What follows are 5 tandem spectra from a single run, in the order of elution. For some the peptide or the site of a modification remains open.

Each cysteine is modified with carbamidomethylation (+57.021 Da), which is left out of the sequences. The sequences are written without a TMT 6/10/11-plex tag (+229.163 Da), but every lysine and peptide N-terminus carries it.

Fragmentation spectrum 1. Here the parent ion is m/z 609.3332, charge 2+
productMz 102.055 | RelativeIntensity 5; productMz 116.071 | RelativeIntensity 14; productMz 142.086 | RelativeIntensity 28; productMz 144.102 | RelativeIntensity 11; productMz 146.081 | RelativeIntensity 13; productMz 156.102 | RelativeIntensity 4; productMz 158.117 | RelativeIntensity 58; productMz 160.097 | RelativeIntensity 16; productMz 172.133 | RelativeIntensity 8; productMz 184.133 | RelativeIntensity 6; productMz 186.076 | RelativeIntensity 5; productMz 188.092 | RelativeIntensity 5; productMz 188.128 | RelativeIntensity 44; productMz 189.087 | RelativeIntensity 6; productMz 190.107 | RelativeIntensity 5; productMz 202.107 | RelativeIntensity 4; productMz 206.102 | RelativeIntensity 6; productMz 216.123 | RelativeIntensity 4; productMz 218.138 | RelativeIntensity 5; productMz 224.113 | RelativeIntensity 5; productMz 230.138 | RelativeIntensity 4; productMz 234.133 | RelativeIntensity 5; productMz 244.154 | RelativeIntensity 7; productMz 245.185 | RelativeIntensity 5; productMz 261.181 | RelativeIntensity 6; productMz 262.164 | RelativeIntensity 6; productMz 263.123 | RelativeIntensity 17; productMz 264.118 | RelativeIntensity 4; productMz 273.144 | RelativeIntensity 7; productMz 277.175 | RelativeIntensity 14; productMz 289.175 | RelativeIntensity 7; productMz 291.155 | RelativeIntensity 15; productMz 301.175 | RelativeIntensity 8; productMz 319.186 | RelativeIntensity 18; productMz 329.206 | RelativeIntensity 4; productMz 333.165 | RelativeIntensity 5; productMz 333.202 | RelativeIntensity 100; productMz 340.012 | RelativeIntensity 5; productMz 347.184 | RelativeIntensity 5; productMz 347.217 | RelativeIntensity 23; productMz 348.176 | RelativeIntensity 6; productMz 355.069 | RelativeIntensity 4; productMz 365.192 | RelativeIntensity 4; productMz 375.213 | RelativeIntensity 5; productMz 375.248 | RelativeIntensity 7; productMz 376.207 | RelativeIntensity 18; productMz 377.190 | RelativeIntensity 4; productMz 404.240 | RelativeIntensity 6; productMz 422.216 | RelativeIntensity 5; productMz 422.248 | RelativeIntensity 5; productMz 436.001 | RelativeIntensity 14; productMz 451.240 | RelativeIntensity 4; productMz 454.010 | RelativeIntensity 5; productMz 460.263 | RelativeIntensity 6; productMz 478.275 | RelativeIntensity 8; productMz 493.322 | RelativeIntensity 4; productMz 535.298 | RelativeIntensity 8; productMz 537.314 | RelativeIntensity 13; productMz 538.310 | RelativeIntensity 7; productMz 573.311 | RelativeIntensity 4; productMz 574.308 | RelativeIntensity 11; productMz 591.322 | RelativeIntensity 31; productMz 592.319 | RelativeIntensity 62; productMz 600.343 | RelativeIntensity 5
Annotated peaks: no ion series assigned
Proposed sequence: unassigned

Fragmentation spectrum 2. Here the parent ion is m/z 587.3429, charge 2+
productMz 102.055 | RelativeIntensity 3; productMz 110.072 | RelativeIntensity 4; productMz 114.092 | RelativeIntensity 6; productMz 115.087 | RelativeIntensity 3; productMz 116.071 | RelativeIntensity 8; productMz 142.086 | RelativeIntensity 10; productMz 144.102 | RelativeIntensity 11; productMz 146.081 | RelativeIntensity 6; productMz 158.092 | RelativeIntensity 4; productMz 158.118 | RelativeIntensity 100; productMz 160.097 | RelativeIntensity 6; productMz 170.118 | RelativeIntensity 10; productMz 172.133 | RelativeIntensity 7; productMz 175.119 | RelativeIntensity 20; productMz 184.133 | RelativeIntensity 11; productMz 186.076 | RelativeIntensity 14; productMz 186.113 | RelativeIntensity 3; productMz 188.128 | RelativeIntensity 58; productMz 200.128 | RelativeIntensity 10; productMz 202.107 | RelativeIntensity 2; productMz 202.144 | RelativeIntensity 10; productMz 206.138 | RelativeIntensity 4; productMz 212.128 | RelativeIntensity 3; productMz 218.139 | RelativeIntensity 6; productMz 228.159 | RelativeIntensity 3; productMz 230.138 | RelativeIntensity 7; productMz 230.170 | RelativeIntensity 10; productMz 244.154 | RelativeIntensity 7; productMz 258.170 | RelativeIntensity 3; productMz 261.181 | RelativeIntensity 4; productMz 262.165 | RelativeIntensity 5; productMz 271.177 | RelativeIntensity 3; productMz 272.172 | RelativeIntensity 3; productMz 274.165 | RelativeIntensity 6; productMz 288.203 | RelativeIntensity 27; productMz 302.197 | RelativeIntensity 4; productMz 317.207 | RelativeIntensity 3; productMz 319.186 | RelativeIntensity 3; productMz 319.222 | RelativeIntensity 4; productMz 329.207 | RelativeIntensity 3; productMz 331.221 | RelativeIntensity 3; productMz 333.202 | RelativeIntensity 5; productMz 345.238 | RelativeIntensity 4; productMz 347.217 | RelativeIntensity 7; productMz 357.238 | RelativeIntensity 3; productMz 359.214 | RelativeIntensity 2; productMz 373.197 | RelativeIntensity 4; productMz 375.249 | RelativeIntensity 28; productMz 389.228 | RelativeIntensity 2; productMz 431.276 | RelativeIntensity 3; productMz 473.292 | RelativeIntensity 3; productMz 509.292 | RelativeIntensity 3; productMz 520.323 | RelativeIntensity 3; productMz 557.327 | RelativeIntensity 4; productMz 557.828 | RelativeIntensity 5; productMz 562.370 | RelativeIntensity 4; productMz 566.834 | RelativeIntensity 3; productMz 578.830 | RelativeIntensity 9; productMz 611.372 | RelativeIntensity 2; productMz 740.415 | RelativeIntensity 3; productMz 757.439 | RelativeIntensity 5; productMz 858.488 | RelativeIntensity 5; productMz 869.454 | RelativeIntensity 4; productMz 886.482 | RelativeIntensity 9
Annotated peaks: no ion series assigned
Proposed sequence: no peptide assigned

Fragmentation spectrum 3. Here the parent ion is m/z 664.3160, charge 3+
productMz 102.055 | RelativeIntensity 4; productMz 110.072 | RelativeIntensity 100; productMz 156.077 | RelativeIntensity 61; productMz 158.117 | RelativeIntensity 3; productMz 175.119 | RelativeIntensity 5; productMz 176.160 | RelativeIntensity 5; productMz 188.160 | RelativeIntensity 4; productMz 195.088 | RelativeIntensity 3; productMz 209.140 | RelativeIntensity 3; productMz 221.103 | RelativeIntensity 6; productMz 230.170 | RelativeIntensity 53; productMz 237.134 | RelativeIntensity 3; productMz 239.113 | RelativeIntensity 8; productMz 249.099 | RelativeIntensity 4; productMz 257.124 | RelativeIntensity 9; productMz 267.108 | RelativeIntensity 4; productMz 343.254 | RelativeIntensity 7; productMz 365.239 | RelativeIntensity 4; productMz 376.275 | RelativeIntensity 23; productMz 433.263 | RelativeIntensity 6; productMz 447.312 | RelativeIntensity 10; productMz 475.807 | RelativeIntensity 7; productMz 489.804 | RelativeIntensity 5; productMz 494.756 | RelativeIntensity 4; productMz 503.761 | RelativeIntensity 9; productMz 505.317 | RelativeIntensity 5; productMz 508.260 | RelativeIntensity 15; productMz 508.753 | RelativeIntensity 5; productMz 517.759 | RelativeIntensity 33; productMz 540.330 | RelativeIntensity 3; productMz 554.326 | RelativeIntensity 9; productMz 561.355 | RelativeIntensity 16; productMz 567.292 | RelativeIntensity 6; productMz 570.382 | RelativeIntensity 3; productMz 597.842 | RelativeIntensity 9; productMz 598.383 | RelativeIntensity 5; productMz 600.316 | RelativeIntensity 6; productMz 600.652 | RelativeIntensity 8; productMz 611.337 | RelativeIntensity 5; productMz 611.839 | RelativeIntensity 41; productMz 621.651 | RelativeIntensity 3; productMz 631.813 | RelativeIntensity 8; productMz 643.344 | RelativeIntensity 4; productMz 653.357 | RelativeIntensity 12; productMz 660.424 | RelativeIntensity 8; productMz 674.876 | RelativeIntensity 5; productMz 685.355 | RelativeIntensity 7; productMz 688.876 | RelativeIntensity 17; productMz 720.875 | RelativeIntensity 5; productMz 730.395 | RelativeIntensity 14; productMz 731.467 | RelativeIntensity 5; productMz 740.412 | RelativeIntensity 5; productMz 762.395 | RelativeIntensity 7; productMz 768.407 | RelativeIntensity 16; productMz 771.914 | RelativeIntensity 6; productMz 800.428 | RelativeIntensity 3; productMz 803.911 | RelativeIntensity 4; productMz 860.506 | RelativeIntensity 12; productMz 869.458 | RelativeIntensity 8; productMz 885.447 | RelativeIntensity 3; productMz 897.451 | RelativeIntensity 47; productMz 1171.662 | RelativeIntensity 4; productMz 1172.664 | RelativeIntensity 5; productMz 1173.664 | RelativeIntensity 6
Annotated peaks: no ion series assigned
Proposed sequence: unknown

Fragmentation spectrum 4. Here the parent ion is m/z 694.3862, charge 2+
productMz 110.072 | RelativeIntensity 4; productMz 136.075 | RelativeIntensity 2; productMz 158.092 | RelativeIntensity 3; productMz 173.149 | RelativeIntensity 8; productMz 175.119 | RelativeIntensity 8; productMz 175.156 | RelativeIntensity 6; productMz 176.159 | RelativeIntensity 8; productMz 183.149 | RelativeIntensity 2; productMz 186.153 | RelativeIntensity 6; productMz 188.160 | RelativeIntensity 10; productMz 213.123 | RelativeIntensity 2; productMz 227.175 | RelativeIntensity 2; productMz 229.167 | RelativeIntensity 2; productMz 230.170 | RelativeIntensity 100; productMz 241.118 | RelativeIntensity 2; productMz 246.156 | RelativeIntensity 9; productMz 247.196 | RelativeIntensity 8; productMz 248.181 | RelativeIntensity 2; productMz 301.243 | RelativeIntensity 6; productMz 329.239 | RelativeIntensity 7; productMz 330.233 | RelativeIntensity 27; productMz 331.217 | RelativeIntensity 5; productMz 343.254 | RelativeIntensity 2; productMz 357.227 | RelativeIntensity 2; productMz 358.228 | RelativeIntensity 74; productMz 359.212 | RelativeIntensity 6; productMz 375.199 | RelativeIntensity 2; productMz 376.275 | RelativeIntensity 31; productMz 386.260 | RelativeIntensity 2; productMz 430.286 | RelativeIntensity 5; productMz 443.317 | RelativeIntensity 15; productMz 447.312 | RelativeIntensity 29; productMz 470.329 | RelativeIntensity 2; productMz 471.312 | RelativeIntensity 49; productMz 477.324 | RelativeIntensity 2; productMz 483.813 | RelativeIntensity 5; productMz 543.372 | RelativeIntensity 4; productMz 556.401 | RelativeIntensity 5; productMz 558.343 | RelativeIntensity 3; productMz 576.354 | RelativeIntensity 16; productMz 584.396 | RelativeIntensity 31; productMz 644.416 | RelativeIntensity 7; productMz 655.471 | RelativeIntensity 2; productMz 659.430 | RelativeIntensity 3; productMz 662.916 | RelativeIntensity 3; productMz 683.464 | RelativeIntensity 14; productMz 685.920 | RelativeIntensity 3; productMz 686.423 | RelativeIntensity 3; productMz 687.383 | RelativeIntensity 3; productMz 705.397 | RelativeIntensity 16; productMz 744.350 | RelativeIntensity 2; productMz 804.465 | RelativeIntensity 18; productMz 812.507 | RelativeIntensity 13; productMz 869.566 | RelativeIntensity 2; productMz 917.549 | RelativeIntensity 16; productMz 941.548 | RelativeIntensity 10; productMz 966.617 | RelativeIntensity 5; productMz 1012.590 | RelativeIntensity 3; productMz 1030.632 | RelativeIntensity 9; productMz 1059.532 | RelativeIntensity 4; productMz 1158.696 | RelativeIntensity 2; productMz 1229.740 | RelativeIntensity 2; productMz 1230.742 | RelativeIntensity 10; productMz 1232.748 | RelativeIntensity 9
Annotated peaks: no ion series assigned
Proposed sequence: unknown

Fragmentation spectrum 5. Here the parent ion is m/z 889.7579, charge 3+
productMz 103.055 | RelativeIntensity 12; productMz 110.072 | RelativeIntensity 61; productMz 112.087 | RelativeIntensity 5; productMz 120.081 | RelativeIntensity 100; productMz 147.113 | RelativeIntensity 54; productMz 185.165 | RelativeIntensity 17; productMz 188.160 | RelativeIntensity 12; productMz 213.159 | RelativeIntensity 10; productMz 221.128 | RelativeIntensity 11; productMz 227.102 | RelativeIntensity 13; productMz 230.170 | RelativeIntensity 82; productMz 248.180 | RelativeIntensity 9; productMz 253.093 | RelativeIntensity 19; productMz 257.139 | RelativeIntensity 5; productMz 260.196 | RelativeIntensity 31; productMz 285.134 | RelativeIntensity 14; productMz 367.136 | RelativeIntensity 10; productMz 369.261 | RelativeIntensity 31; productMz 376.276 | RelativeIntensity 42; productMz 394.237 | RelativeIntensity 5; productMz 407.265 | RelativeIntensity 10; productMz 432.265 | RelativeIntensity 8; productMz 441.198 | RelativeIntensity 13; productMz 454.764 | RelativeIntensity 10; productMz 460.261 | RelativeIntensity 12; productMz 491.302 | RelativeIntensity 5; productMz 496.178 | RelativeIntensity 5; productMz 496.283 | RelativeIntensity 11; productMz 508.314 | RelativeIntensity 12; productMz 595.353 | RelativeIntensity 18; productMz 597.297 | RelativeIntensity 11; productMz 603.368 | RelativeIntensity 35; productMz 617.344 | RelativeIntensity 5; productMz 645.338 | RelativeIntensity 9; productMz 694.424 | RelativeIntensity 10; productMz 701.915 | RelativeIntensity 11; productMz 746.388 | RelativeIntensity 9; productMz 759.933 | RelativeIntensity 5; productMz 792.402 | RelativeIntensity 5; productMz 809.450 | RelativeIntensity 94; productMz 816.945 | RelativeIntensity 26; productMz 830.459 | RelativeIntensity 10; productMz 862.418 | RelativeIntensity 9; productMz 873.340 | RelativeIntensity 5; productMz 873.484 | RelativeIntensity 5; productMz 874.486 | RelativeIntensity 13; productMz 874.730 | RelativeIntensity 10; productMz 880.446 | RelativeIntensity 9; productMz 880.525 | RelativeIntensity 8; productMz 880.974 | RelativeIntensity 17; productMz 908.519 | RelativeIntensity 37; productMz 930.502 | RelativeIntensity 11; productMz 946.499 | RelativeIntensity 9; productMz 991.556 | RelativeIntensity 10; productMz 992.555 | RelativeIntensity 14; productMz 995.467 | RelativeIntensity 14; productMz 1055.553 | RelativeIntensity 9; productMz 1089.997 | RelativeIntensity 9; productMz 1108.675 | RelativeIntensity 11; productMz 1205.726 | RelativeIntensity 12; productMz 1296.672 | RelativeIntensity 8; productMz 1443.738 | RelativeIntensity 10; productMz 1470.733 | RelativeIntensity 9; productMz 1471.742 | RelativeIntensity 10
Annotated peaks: no ion series assigned
Proposed sequence: no confident match

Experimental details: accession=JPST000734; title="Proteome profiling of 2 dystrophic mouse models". The sample was prepared from Mus musculus. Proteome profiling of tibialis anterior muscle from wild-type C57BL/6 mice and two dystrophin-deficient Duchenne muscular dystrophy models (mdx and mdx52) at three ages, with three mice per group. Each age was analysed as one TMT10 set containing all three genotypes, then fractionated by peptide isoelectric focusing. Recorded for this sample: strain: C57BL/6 background; material: tibialis anterior muscle; health: mixed: healthy and Duchenne muscular dystrophy models; multiplexed genotypes: wild type, mdx, mdx52 (3 mice each); fraction: IEF fraction 57. Cleaved with trypsin. For these measurements the instrument was Q Exactive and fragmentation was done by HCD.